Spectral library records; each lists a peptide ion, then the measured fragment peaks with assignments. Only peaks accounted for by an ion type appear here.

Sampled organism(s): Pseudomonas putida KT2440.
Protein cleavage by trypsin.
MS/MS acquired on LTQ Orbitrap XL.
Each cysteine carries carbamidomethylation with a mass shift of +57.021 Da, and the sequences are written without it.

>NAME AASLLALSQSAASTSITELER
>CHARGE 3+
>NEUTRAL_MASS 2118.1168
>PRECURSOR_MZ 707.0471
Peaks
175.12   0.474 y1
201.12   0.106 int(SL)
230.11   0.231 b3
325.19   0.530 b4-H2O
343.20   0.269 b4
417.25   0.196 y3
456.28   0.096 b5
647.34   1.000 y5
760.42   0.439 y6
847.45   0.845 y7
948.51   0.257 y8
1035.53   0.777 y9
1106.56   0.374 y10
1264.63   0.099 y12
Confidence in the match: 99%

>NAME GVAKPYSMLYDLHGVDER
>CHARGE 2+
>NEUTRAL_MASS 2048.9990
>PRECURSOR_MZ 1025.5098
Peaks
175.12   0.046 y1
200.14   0.492 a3
304.16   0.277 y2
575.28   0.070 y5
712.34   0.022 y6
825.42   0.135 y7
847.89   0.118 y14++
911.93   0.078 y15++
947.47   0.022 y16++
1103.51   0.045 y9
1216.58   0.042 y10
1434.66   0.022 y12
1694.78   1.000 y14
1746.87   0.041 b16
Confidence in the match: 99%